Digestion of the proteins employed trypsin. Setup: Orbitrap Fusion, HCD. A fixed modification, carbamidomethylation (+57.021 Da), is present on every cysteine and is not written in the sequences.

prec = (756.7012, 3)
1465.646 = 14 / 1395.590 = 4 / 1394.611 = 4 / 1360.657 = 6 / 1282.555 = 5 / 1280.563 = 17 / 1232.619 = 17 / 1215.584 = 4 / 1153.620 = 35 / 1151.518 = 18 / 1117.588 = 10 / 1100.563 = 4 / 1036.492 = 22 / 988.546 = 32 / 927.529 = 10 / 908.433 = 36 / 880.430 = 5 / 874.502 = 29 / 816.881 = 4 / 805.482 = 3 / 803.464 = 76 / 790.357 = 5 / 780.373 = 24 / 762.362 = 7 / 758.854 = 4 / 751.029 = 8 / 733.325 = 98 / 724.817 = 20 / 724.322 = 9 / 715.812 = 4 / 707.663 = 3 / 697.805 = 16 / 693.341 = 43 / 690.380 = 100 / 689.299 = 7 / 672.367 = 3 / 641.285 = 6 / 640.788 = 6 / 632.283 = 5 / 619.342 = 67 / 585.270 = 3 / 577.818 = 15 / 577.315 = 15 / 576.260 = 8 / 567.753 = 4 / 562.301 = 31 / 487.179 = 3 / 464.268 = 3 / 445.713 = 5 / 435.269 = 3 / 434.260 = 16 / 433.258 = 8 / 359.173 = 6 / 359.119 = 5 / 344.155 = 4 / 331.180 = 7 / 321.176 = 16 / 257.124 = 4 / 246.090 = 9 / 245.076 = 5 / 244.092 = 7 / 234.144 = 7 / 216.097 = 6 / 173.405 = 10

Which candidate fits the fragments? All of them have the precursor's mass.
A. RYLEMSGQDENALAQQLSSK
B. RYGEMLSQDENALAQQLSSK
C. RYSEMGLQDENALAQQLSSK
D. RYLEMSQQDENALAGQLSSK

D; RYLEMSQQDENALAGQLSSK. Matched b and y ions per candidate: 11 for A, 7 for B, 8 for C and 24 for D.

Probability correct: 99%
Peak identities: y2 (234.144), y3 (321.176), y4 (434.260), y6 (619.342), y7 (690.380), y8 (803.464), y9 (874.502), y10 (988.546), y11 (1117.588), y12 (1232.619), b3 (433.258), b4 (562.301), b5 (693.341), b6 (780.373), b7 (908.433), b8 (1036.492), b9 (1151.518), b9(2+) (576.260), b10 (1280.563), b10(2+) (640.788), b11 (1394.611), b11(2+) (697.805), b12 (1465.646), b12(2+) (733.325), y7-H2O (672.367), y11-NH3 (1100.563), y12-NH3 (1215.584), b6-H2O (762.362), b7-H2O(2+) (445.713), b9-NH3(2+) (567.753), b11-NH3(2+) (689.299), b12-H2O(2+) (724.322), b12-NH3(2+) (724.817), precursor-NH3(3+) (751.029), internal SQ (216.097), internal QD (244.092), internal DE (245.076), internal QQ (257.124), internal SQQ (344.155), internal DEN (359.119), internal QDEN (487.179), b10(2+) isotope (641.285)